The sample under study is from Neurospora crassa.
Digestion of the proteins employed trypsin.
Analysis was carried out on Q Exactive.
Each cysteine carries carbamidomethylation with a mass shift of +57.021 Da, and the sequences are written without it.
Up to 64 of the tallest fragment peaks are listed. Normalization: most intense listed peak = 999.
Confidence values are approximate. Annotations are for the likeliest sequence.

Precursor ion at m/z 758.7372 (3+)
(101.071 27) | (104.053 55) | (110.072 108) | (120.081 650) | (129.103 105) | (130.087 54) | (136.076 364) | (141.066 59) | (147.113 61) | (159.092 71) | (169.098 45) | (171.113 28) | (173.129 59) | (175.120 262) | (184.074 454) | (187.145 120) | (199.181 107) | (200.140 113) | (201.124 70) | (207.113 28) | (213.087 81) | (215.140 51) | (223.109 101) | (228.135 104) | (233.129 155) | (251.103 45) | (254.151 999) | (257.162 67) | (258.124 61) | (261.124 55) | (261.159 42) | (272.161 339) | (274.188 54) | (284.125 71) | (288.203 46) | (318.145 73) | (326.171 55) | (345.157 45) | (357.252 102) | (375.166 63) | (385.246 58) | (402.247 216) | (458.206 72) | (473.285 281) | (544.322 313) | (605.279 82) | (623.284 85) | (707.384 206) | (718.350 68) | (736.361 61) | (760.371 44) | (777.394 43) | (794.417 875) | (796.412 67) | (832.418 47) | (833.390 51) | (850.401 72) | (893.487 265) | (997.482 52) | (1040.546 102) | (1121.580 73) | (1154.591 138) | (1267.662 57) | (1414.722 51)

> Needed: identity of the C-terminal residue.
R (arginine).

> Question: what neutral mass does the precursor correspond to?
With 1.00728 as the proton mass, (m/z − 1.00728) × 3 = 2273.190 Da.

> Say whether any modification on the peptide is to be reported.
No, none to report.

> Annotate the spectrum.
175.120 -> y1 | 274.188 -> y2 | 402.247 -> y4 | 473.285 -> y5 | 544.322 -> y6 | 707.384 -> y7 | 794.417 -> y8 | 893.487 -> y9 | 1040.546 -> y10 | 1154.591 -> y11 | 272.161 -> b3 | 385.246 -> b4 | 257.162 -> y2-17 | 777.394 -> y8-17 | 141.066 -> b2-18 | 254.151 -> b3-18 | 357.252 -> a4 | 171.113 -> internal AV | 187.145 -> internal TL-28 | 200.140 -> internal LN-28 | 215.140 -> internal TL | 223.109 -> internal SY-28 | 228.135 -> internal LN | 233.129 -> internal PY-28 | 251.103 -> internal SY | 261.124 -> internal PY | 261.159 -> internal FL | 318.145 -> internal PYG | 375.166 -> internal PYGG | 623.284 -> internal PYGGTF | 120.081 -> immonium F | 136.076 -> immonium Y

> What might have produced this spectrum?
{"GTLIPYGGTFLNFVSYAAGAVR": "secure"}

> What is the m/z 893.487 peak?
The identity of the m/z 893.487 peak is y9: the last 9 residues (VSYAAGAVR), charge 1+.

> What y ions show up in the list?
y1, y2, y4, y5, y6, y7, y8, y9, y10 and y11.

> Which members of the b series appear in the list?
b3 and b4.

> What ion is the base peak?
The ion b3-18 accounts for m/z 254.151: the first 3 residues (GTL), charge 1+ after loss of water.